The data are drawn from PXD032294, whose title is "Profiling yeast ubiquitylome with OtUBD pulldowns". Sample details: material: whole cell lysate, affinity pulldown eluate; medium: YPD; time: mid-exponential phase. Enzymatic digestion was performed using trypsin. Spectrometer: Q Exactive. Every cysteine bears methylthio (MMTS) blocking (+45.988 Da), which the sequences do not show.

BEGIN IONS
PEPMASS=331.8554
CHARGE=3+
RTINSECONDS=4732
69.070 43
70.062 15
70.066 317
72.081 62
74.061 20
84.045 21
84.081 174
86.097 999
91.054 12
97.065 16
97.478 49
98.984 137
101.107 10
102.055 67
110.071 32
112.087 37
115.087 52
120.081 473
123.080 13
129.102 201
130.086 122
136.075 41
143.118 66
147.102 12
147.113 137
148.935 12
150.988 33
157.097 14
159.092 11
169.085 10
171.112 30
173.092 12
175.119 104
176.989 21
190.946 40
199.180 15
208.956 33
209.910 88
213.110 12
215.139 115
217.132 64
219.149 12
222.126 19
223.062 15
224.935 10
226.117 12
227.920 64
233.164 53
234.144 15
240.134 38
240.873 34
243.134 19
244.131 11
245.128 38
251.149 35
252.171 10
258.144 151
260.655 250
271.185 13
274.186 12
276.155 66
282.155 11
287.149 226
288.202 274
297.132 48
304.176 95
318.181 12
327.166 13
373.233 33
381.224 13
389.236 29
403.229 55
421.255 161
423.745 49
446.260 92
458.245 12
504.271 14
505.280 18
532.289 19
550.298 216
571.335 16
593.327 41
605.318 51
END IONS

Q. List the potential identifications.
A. FRPFGLEK, secure, 99%

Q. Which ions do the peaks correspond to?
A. imm(P) = 70.066 | y1^2+ = 74.061 | imm(E-H2O) = 84.045 | imm(K-NH3) = 84.081 | imm(L/I) = 86.097 | imm(K) = 101.107 | imm(E) = 102.055 | imm(R-NH3) = 112.087 | imm(F) = 120.081 | y1-H2O = 129.102 | y1-NH3 = 130.086 | internal GL-CO = 143.118 | y1 = 147.113 | internal GL = 171.112 | internal LE-CO = 215.139 | internal PF-CO = 217.132 | internal LE = 243.134 | internal PF = 245.128 | y2-H2O = 258.144 | y2 = 276.155 | b2-NH3 = 287.149 | b2 = 304.176 | internal FGL = 318.181 | a3 = 373.233 | y3 = 389.236 | y7^2+ = 423.745 | y4 = 446.260 | y5 = 593.327 | b5 = 605.318

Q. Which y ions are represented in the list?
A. y1, y2, y3, y4, y5 and y7.